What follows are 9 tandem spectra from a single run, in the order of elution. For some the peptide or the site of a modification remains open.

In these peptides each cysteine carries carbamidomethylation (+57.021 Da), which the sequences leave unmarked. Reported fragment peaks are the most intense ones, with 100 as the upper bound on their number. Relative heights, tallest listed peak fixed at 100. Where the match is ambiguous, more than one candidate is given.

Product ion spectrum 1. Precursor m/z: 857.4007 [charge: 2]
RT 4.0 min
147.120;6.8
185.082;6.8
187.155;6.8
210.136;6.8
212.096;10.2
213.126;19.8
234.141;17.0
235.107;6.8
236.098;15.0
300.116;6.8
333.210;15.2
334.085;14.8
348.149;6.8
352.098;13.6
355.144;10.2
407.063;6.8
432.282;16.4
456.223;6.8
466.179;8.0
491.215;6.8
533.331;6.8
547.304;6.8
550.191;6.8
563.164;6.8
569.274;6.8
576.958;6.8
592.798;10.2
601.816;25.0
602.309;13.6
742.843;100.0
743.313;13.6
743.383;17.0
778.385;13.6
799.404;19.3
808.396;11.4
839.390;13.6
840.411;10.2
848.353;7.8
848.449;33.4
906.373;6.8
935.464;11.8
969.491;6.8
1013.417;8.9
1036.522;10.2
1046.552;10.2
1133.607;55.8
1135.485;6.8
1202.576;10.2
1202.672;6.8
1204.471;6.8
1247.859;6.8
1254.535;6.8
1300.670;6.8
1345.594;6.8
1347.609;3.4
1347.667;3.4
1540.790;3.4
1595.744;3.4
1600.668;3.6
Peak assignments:
* 234.141 = y2+
* 333.210 = y3+
* 432.282 = y4+
* 547.304 = y5+
* 550.191 = internal PSS[Phospho]PT
* 601.816 = y12-H3PO4++
* 742.843 = y14++
* 808.396 = precursor-H3PO4++
* 1133.607 = y11+
Candidate peptides:
1) GTAPSS[Phospho]PTSTSLDVVSK, probability 85%
2) GTAPS[Phospho]SPTSTSLDVVSK, probability 5%
Molecular formula: C68H117N18O31P
Order not shown by the fragments: G1-A3, P4-S6, P7-L12, S16-K17

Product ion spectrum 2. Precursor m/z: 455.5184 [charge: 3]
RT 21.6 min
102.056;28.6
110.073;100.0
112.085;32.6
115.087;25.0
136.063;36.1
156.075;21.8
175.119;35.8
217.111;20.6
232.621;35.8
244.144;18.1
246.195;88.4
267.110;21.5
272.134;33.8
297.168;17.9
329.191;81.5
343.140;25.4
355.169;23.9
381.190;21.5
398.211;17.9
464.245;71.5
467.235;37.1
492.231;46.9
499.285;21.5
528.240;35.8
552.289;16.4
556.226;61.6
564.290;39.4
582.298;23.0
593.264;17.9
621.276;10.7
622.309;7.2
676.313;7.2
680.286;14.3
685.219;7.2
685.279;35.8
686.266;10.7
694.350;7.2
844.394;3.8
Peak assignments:
* 102.056 = Imm-E
* 110.073 = Imm-H
* 175.119 = y1+
* 244.144 = a2+
* 272.134 = b2+
* 329.191 = y3+
* 343.140 = b5++
* 398.211 = y4-H3PO4+
* 492.231 = b4-CH4SO+
* 556.226 = b4+
* 582.298 = y6-H3PO4+
* 621.276 = b5-CH4SO+
* 680.286 = y6+
* 685.279 = b5+
Candidate peptides:
1) RDM[Oxidation]HEPSS[Phospho]PGR, probability 95%
Molecular formula: C50H82N19O22PS
Order not shown by the fragments: R1-D2, M3-H4, P6-S8, P9-G10

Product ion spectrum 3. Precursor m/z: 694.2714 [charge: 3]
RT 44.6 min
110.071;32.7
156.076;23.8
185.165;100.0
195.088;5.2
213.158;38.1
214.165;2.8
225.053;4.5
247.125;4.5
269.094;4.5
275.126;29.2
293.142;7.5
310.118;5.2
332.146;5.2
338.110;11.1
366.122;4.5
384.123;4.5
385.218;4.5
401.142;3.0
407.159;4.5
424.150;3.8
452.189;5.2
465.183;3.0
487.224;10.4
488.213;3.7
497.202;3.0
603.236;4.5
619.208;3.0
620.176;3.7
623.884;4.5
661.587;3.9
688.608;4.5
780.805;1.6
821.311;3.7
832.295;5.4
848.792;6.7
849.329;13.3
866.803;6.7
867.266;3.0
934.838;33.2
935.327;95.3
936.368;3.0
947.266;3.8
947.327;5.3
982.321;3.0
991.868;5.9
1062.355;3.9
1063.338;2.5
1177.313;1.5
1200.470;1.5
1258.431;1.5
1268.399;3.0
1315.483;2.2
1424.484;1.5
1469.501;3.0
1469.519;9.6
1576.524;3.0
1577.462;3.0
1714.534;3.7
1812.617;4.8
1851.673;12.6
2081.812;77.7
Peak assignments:
* 110.071 = Imm-H
* 156.076 = y1+
* 185.165 = a2+
* 213.158 = b2+
* 275.126 = y2-H2O+
* 332.146 = internal GHH
* 487.224 = y4+
* 688.608 = precursor-NH3+++
* 832.295 = y7+
* 848.792 = y16++
* 934.838 = y18++
* 947.327 = y8+
* 1062.355 = y9+
Candidate peptides:
1) VIGDGGNPDGHDDDDDGHHH, probability 90%
Molecular formula: C82H113N29O36
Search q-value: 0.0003
Order not shown by the fragments: V1-I2, G3-D4, G5-H11, G17-H19

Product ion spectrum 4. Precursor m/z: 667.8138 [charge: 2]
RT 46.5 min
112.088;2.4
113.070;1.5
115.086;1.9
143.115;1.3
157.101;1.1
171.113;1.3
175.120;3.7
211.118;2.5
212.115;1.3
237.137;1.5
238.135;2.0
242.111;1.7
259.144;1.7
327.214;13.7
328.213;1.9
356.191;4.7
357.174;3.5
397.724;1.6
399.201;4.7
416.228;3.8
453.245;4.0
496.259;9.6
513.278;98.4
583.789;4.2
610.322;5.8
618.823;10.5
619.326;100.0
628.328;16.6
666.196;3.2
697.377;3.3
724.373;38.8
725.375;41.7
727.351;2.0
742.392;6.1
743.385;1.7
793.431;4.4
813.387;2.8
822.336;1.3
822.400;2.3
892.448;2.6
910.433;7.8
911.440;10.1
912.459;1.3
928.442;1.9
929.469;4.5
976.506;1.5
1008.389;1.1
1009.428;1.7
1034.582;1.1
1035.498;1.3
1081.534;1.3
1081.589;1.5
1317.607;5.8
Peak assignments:
* 112.088 = Imm-R-NH3
* 171.113 = b2+
* 175.120 = y1+
* 327.214 = b3+
* 399.201 = y4-NH3+
* 416.228 = y4+
* 496.259 = y5-NH3+
* 513.278 = y5+
* 618.823 = precursor-H3PO4++
* 724.373 = b8-H3PO4+
* 813.387 = y9-H3PO4+
* 822.336 = b8+
* 910.433 = y10-H3PO4+
Candidate peptides:
1) VARPSSGS[Phospho]PPGSR, probability 85%
2) VARPS[Phospho]SGSPPGSR, probability 5%
3) VARPSS[Phospho]GSPPGSR, probability 5%
Molecular formula: C51H88N19O21P
Order not shown by the fragments: V1-A2, P4-S8, P10-S12

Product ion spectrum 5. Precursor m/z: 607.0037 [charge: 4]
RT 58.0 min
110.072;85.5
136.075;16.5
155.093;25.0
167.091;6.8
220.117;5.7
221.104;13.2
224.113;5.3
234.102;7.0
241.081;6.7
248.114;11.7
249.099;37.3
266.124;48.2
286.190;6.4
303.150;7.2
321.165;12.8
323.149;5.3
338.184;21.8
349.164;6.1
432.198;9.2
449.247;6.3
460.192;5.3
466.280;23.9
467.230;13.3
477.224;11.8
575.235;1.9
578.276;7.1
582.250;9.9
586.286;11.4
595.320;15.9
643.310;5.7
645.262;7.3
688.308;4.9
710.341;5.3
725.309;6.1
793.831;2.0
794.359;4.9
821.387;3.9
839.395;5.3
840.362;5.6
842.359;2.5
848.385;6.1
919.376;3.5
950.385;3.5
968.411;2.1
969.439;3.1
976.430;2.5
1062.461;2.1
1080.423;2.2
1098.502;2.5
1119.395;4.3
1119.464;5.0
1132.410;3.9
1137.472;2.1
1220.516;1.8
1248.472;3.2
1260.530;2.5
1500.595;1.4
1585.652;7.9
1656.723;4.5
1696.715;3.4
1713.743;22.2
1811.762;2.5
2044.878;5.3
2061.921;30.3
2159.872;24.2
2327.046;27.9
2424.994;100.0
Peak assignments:
* 110.072 = Imm-H
* 136.075 = Imm-Y
* 248.114 = b2-H2O+
* 249.099 = b2-NH3+
* 266.124 = b2+
* 286.190 = y2-NH3+
* 449.247 = y3-NH3+
* 460.192 = b5-NH3+
* 466.280 = y3+
* 477.224 = b5+
* 595.320 = y4+
* 710.341 = y5+
* 821.387 = y6-H2O+
* 839.395 = y6+
* 1080.423 = y19++
* 1260.530 = y9+
* 1656.723 = y14-H3PO4+
* 1713.743 = y15-H3PO4+
* 2061.921 = y19-H3PO4+
* 2159.872 = y19+
* 2424.994 = precursor+
Candidate peptides:
1) HQPGGHGGS[Phospho]GGRYEEEDEYRK, probability 90%
Molecular formula: C97H142N33O39P
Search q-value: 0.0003
Order not shown by the fragments: H1-Q2, P3-G5, H6-R12, Y13-E15, Y19-K21

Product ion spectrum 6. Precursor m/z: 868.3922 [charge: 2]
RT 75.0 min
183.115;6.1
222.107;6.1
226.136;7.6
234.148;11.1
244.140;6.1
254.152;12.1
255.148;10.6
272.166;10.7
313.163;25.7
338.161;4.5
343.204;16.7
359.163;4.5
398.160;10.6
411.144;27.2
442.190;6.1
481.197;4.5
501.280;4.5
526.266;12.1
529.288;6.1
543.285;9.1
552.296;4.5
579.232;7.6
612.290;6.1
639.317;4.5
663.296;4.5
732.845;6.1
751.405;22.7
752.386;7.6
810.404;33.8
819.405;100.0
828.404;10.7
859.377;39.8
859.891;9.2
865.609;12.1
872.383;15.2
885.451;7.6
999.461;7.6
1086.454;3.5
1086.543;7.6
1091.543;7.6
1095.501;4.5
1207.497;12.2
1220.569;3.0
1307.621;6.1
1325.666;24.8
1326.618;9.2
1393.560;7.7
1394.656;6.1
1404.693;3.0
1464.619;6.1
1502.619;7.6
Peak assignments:
* 244.140 = b2+
* 255.148 = y2-NH3+
* 313.163 = b3-H3PO4+
* 343.204 = y3+
* 411.144 = b3+
* 526.266 = y5-NH3+
* 543.285 = y5+
* 552.296 = b6-H3PO4+
* 579.232 = b5+
* 639.317 = b7-H3PO4+
* 819.405 = precursor-H3PO4++
* 859.377 = precursor-H2O++
* 859.891 = precursor-NH3++
* 885.451 = y9+
* 1086.543 = y11+
* 1095.501 = b12-H3PO4+
* 1307.621 = y14-H2O+
* 1325.666 = y14+
* 1393.560 = b14+
* 1394.656 = y15-H3PO4+
* 1464.619 = b15+
Candidate peptides:
1) SRS[Phospho]PAASNAAAEAEAPR, probability 98%
Molecular formula: C66H111N24O29P
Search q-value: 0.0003
Order not shown by the fragments: S1-R2, P4-A5, S7-N8, A9-E12, A13-E14, P16-R17

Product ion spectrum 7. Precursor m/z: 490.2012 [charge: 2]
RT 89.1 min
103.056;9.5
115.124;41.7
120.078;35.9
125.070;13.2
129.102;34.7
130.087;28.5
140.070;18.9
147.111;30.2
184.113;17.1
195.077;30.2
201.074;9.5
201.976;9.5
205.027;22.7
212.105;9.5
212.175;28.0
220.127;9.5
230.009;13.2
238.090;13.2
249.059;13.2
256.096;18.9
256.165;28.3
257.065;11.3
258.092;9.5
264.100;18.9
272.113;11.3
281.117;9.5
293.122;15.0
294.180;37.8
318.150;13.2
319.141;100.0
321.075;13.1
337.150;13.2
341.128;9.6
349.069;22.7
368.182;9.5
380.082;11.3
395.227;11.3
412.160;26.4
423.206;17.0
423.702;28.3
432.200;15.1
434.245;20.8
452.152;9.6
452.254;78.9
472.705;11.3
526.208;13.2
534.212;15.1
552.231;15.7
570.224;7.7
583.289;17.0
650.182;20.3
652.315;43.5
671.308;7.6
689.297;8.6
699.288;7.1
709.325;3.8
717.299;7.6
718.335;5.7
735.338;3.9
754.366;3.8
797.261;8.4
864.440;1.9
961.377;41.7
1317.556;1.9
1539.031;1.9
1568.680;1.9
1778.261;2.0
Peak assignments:
* 120.078 = Imm-F
* 129.102 = y1-H2O+
* 130.087 = y1-NH3+
* 147.111 = y1+
* 212.105 = b2-H2O+
* 294.180 = y2+
* 380.082 = b3-NH3+
* 395.227 = y3+
* 452.254 = y4+
* 583.289 = y5+
* 652.315 = y6-H3PO4+
Candidate peptides:
1) QTS[Phospho]MGTFK, probability 70%
2) QT[Phospho]SMGTFK, probability 30%

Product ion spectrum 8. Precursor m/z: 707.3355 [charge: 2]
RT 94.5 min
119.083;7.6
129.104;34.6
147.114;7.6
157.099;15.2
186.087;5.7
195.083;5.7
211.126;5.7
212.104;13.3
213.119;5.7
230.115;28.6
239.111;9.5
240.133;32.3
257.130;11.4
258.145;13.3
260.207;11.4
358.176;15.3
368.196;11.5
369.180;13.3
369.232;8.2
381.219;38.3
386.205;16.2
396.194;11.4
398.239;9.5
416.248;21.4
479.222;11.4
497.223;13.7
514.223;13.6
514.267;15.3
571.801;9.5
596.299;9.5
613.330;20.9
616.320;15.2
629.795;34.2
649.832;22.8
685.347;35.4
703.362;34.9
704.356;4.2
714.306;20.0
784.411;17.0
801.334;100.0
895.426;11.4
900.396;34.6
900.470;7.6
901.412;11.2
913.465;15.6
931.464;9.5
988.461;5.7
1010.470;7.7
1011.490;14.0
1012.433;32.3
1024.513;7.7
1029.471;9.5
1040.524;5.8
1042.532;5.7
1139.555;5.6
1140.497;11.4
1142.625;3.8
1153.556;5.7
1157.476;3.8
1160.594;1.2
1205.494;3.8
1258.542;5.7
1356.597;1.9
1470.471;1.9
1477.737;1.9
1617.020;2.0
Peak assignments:
* 129.104 = a2+
* 147.114 = y1+
* 157.099 = b2+
* 212.104 = internal TQ-H2O
* 230.115 = internal TQ
* 240.133 = b3-H2O+
* 258.145 = b3+
* 368.196 = b4-H2O+
* 369.180 = b4-NH3+
* 386.205 = b4+
* 416.248 = y4-H3PO4+
* 514.223 = y4+
* 514.267 = b5+
* 596.299 = b6-NH3+
* 613.330 = b6+
* 616.320 = y6-H3PO4+
* 703.362 = y7-H3PO4+
* 714.306 = y6+
* 801.334 = y7+
* 900.396 = y8+
* 1010.470 = y9-H2O+
Candidate peptides:
1) GVTQQVSAESS[Phospho]LK, probability 50%
2) GVTQQVSAES[Phospho]SLK, probability 45%

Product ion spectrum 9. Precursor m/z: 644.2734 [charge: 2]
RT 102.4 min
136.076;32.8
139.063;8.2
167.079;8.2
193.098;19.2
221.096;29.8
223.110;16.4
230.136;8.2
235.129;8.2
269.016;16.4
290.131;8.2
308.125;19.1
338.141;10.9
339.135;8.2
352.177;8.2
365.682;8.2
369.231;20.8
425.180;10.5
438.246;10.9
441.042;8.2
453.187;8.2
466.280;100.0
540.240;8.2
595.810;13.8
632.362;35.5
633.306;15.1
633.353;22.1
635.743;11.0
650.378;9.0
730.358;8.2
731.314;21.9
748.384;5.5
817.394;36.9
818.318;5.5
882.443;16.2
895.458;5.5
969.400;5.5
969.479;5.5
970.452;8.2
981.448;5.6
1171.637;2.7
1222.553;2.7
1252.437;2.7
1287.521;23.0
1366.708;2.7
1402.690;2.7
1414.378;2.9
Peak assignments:
* 136.076 = Imm-Y
* 193.098 = a2+
* 221.096 = b2+
* 308.125 = b3+
* 369.231 = y3+
* 466.280 = y4+
* 632.362 = y6-H3PO4+
* 882.443 = y8-H3PO4+
* 969.479 = y9-H3PO4+
Candidate peptides:
1) GYSYSPS[Phospho]PPPR, probability 70%
2) GYSYS[Phospho]PSPPPR, probability 20%

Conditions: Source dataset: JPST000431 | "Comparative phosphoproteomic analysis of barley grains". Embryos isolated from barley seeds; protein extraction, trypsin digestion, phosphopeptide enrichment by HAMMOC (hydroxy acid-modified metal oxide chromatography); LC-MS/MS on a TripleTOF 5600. Sample details: organism: Hordeum vulgare; material: seed embryo; extract: phosphopeptide enrichment (HAMMOC). Protease: trypsin. MS/MS acquired on TripleTOF 5600.